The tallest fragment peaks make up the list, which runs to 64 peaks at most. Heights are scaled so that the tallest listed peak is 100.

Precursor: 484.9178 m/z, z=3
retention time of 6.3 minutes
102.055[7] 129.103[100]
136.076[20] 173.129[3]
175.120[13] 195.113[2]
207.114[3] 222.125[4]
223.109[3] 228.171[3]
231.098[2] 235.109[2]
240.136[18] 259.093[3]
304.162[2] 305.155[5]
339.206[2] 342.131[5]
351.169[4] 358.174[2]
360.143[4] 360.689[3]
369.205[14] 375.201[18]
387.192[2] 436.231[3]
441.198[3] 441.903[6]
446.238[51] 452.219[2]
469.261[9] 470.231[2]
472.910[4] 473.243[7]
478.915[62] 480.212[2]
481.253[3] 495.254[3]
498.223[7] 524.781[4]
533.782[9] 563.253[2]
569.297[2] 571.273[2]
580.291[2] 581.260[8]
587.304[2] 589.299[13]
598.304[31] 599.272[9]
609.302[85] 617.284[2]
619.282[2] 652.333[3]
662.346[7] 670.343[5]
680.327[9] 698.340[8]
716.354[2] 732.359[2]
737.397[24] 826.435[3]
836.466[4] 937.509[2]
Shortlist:
1. EKEETVKYAAER, probability 99%
Calculated mass: 1451.7256 Da
Precursor error: +4.1 ppm
Bond coverage: 11 of 11
From protein: Protein GrpE (grpE, A0A8S0VVF0)
Protein positions: 146-157
Species: Acididesulfobacillus acetoxydans
Stretches of unproven order: none
Fragment ions: 102.055 (a1), 136.076 (imm. Y), 175.120 (y1), 207.114 (int(YA-CO)), 228.171 (int(VK)), 231.098 (int(ET)), 235.109 (int(YA)), 240.136 (b2-H2O), 259.093 (int(EE)), 304.162 (y2), 305.155 (y5++), 342.131 (int(EET-H2O)), 358.174 (y3-NH3), 360.143 (int(EET)), 360.689 (y6-NH3++), 369.205 (y6++), 375.201 (y3), 387.192 (b3), 441.903 (y11+++), 446.238 (y4), 469.261 (y8++), 478.915 (p-H2O+++), 495.254 (b8-H2O++), 498.223 (b4-H2O), 524.781 (y9-H2O++), 533.782 (y9++), 589.299 (y10-H2O++), 598.304 (y10++), 599.272 (b5-H2O), 609.302 (y5), 617.284 (b5), 662.346 (y11++), 698.340 (b6-H2O), 716.354 (b6), 737.397 (y6), 826.435 (b7-H2O), 836.466 (y7), 937.509 (y8)

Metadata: The biological source of the sample is Acididesulfobacillus acetoxydans. Cells sonicated, proteins reduced, alkylated, captured by protein aggregation capture, trypsin digested, C8 cleanup; nanoLC EASY-nLC1000 C18 50 min gradient, Orbitrap Exploris 480 DDA, MaxQuant LFQ. Recorded for this sample: strain: DSM 29876; material: cells; medium: anoxic basal medium with glycerol and yeast extract; time: mid-exponential phase; treatment: nitrate as electron acceptor (20 mM nitrate). Proteolysis: trypsin. Acquisition: HCD on Orbitrap Exploris 480.